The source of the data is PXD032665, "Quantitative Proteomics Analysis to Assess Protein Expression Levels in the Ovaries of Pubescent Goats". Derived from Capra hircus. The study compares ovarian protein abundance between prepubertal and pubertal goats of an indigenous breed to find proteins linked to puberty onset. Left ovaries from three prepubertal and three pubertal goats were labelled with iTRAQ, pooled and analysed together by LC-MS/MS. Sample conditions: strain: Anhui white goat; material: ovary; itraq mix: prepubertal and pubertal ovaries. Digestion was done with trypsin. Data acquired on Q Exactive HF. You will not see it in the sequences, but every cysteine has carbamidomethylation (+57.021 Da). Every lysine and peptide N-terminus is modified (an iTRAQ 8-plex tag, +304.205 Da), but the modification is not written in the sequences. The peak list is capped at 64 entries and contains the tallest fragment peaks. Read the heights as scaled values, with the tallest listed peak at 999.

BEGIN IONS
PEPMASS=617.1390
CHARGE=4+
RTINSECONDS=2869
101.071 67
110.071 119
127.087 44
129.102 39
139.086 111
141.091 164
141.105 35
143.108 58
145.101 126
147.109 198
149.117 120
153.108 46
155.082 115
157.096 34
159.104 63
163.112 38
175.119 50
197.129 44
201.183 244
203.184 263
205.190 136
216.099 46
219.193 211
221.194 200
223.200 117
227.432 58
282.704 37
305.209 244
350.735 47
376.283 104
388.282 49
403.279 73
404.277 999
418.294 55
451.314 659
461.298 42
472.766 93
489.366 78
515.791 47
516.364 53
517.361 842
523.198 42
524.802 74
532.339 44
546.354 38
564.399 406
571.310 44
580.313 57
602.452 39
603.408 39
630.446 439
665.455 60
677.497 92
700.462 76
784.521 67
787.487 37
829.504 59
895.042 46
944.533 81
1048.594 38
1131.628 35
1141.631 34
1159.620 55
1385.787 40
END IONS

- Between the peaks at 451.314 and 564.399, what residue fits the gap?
  The step is 113.085; leucine or isoleucine (L/I) has residue mass 113.084 and matches it.

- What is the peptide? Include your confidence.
  VILPGLKEDSQILK
Conf.: confident, 99%

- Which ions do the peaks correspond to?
  y1 at 451.314, y2 at 564.399, y2++ at 282.704, y4++ at 403.279, b1 at 404.277, b2 at 517.361, b3 at 630.446, b5 at 784.521, b7++ at 665.455, b9++ at 787.487, b11++ at 895.042, a1 at 376.283, a2 at 489.366, a3 at 602.452, int(PG-CO) at 127.087, int(PG) at 155.082, int(GLK) at 603.408, int(PGLK) at 700.462, int(PGLKE) at 829.504, int(PGLKED) at 944.533, immonium Q at 101.071, cleaved tag at 305.209

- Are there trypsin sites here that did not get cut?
  1, C-terminal to K7.